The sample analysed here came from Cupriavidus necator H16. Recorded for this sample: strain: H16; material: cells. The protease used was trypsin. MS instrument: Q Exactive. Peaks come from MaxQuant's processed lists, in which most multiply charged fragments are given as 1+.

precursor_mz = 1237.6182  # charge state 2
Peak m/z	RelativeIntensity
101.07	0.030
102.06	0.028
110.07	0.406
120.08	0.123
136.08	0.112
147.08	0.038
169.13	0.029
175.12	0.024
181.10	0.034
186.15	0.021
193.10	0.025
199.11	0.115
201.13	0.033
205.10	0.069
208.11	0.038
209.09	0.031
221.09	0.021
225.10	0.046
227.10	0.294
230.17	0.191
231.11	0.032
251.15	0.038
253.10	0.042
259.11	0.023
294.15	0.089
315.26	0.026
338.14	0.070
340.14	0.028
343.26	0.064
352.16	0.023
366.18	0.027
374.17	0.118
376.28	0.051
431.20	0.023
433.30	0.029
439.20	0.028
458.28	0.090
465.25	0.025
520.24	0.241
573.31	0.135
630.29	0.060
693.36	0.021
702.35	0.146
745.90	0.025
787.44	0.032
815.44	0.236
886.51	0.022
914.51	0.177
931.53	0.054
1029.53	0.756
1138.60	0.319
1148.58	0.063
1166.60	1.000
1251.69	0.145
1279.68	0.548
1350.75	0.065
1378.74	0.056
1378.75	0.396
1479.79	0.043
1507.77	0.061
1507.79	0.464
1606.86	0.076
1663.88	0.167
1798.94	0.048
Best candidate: [TMT6plex]-LDDELVDHLVEVGYQPEFGA
Conf.: 99%
PTMs: a TMT 6/10/11-plex tag on the N-terminus
Molecular formula: C109[13C]4H169N24[15N]O37
Calculated mass: 2473.2216 Da
Explained intensity: 91%
Backbone bonds with an ion: 16 of 19
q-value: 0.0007
Taxon: Cupriavidus necator
Observed mass: 2473.222 Da
Cleavage: one end was not made by the enzyme
Marked peaks: Q immonium 101.07, E immonium 102.06, H immonium 110.07, F immonium 120.08, Y immonium 136.08, y2 147.08, int(GY-CO) 193.10, int(PE-CO) 199.11, int(FG) 205.10, int(PE-H2O) 209.09, int(GY) 221.09, int(DH-CO) 225.10, int(PE) 227.10, cleaved tag 230.17, int(HL) 251.15, int(DH) 253.10, y3 294.15, a1 315.26, b1 343.26, int(VDH) 352.16, int(DHL) 366.18, int(PEF) 374.17, int(PEFG) 431.20, b2 458.28, int(LVDH) 465.25, y5 520.24, b3 573.31, y6-H2O 630.29, b4 702.35, a5 787.44, b5 815.44, b6 914.51, b7 1029.53, a8 1138.60, b8-H2O 1148.58, b8 1166.60, a9 1251.69, b9 1279.68, a10 1350.75, b10 1378.75, a11 1479.79, b11 1507.79, b12 1606.86, b13 1663.88